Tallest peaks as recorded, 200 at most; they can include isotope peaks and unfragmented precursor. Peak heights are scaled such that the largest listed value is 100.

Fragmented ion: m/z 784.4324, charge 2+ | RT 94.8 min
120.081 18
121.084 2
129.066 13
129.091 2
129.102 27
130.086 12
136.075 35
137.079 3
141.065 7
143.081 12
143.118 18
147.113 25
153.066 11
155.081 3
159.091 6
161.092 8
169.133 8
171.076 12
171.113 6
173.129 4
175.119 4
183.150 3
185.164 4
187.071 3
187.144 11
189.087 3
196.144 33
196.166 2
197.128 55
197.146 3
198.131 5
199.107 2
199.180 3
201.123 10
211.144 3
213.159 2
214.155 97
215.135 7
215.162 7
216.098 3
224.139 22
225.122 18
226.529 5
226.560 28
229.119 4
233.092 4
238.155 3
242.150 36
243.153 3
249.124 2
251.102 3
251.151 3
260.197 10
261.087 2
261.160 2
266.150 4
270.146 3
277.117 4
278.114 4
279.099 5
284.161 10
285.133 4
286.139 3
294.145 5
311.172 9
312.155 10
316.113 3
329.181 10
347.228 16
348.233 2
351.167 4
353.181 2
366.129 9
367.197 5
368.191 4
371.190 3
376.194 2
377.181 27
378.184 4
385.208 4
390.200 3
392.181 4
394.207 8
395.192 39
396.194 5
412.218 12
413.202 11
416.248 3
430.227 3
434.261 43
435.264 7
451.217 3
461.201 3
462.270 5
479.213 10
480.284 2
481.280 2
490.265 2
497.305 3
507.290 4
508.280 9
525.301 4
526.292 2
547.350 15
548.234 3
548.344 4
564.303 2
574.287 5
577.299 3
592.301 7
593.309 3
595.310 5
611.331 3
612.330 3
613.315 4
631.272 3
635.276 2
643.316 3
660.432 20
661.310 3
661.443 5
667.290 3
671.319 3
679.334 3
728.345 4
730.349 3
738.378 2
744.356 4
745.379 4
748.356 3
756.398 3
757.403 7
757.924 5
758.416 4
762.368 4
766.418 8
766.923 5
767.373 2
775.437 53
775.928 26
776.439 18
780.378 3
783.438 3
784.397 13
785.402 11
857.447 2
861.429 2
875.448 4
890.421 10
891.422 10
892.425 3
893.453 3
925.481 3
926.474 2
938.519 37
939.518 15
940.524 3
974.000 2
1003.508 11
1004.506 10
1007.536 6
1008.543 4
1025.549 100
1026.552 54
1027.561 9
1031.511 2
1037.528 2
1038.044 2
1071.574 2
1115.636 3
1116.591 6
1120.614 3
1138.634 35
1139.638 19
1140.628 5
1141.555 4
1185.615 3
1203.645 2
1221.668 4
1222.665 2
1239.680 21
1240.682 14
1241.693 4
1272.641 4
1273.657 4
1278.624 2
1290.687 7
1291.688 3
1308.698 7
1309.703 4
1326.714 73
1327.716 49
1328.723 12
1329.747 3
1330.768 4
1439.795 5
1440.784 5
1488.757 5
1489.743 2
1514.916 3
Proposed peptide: QLSTLSYDLLSSLK
How sure: very strong
Formula: C70H118N16O24 | Bond coverage: 12 of 13 | From protein: Diguanylate cyclase (GGDEF) domain-containing protein (Ferpe_0784, H9UBK8) | Residues: 1015-1028 | Taxon: Fervidobacterium pennivorans | Precursor neutral mass: 1566.850 Da
Ion assignments:
129.102 y1-H2O
130.086 y1-NH3
136.075 immonium Y
137.079 immonium Y M+1
147.113 y1
161.092 internal-ST-CO
171.076 internal-ST-H2O
173.129 internal-LS-CO
189.087 internal-ST
201.123 internal-LS
214.155 a2
224.139 b2-H2O
225.122 b2-NH3
229.119 internal-DL
233.092 internal-SY-H2O
242.150 b2
243.153 b2 M+1
251.102 internal-SY
260.197 y2
279.099 internal-YD
311.172 b3-H2O
312.155 b3-NH3
329.181 b3
347.228 y3
348.233 y3 M+1
366.129 internal-SYD
392.181 internal-YDL
412.218 b4-H2O
413.202 b4-NH3
416.248 y4-H2O
430.227 b4
434.261 y4
435.264 y4 M+1
479.213 internal-LSYD
525.301 b5-H2O
526.292 b5-NH3
547.350 y5
612.330 b6-H2O
613.315 b6-NH3
660.432 y6
890.421 b8-H2O
891.422 b8-H2O M+1
892.425 b8-H2O M+2
938.519 y8
939.518 y8 M+1
940.524 y8 M+2
1003.508 b9-H2O
1004.506 b9-H2O M+1
1007.536 y9-H2O
1008.543 y9-H2O M+1
1025.549 y9
1026.552 y9 M+1
1027.561 y9 M+2
1116.591 b10-H2O
1120.614 y10-H2O
1138.634 y10
1139.638 y10 M+1
1221.668 y11-H2O
1222.665 y11-H2O M+1
1239.680 y11
1240.682 y11 M+1
1241.693 y11 M+2
1308.698 y12-H2O
1309.703 y12-H2O M+1
1326.714 y12
1327.716 y12 M+1
1328.723 y12 M+2
1439.795 y13

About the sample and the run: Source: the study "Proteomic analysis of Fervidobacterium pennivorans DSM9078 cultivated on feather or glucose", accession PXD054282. The sample was sourced from Fervidobacterium pennivorans DSM 9078. The sample: strain: DSM 9078; genome: CP003260. Digest: trypsin. For these measurements the instrument was Orbitrap Exploris 480.